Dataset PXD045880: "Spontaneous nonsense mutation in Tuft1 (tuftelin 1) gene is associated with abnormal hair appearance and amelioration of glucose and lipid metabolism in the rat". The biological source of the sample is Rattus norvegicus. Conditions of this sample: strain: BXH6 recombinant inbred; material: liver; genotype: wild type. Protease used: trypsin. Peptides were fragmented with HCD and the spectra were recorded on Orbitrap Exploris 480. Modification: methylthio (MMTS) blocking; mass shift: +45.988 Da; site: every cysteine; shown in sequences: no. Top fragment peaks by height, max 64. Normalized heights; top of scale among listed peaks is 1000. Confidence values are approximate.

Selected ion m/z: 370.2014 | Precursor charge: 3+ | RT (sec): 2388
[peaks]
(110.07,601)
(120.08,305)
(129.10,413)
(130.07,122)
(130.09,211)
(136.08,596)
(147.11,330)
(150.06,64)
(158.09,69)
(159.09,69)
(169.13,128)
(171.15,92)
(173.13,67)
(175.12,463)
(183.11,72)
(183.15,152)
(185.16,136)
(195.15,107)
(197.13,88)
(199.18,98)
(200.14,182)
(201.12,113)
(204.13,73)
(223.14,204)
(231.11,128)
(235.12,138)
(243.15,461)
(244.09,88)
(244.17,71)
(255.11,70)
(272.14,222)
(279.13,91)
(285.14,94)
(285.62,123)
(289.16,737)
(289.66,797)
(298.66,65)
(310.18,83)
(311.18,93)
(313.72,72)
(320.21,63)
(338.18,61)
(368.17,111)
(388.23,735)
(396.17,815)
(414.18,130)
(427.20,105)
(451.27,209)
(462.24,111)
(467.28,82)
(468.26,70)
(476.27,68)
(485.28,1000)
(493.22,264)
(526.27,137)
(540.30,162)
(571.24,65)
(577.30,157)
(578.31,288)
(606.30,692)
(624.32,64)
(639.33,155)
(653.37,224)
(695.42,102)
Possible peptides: {"EFHPLPVNR": 0.99}
Formula: C51H77N15O13 | Share of listed intensity explained: 52% | Bond coverage: 5 of 8 | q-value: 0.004 | Precursor neutral mass: 1107.582 Da | Order not fixed by the main ion series: E1-H3, P4-L5
Identified fragments:
| m/z | ion |
|---|---|
| 110.07 | H immonium |
| 120.08 | F immonium |
| 158.09 | y(1)-NH3 |
| 169.13 | internal PV-CO |
| 175.12 | y(1) |
| 197.13 | internal PV |
| 235.12 | internal HP |
| 243.15 | y(4)(2+) |
| 272.14 | y(2)-NH3 |
| 285.14 | internal FH |
| 289.16 | y(2) |
| 388.23 | y(3) |
| 396.17 | b(3)-H2O |
| 414.18 | b(3) |
| 467.28 | y(4)-H2O |
| 468.26 | y(4)-NH3 |
| 485.28 | y(4) |
| 493.22 | b(4)-H2O |
| 606.30 | b(5)-H2O |
| 624.32 | b(5) |
| 695.42 | y(6) |